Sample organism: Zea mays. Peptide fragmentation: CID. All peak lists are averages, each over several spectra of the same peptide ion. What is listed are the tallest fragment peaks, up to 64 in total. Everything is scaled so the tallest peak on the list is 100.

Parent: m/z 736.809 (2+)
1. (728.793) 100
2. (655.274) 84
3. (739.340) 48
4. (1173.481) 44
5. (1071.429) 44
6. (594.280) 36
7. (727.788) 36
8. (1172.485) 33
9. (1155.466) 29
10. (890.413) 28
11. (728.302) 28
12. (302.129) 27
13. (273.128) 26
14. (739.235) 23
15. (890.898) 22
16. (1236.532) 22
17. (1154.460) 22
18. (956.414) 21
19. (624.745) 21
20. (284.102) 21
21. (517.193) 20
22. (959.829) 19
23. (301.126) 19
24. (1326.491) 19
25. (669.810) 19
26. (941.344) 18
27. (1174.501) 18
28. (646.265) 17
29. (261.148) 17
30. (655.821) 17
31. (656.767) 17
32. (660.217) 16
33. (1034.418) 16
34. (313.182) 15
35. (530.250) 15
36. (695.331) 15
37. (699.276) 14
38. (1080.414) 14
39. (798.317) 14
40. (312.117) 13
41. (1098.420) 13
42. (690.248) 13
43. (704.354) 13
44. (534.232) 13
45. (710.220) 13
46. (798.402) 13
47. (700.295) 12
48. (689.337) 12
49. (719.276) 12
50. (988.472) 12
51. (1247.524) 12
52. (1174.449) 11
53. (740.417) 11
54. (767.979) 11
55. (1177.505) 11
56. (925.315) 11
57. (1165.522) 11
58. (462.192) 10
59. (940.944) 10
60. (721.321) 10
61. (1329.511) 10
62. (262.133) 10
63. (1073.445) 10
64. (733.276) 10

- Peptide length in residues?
  12 residues in total.

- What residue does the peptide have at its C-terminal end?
  Lysine, K.

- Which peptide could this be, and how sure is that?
  1) YHTDC(+57.02)TYGVNDK (prob. 0.99)

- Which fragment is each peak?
  y2 = 262.133, a2 = 273.128, b2 = 301.126, b4 = 517.193, y11-18^2 = 646.265, y11^2 = 655.274, y6 = 695.331, precursor-18^2 = 727.788, precursor-17^2 = 728.302, b7 = 941.344, y8 = 956.414, y9 = 1071.429, y10-18 = 1154.460, y10-17 = 1155.466, y10 = 1172.485, y10 13C = 1173.481, y10 13C2 = 1174.501, b11 = 1326.491

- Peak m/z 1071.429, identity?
  Peak at m/z 1071.429, assigned y9: the last 9 residues (DCTYGVNDK), charge 1+.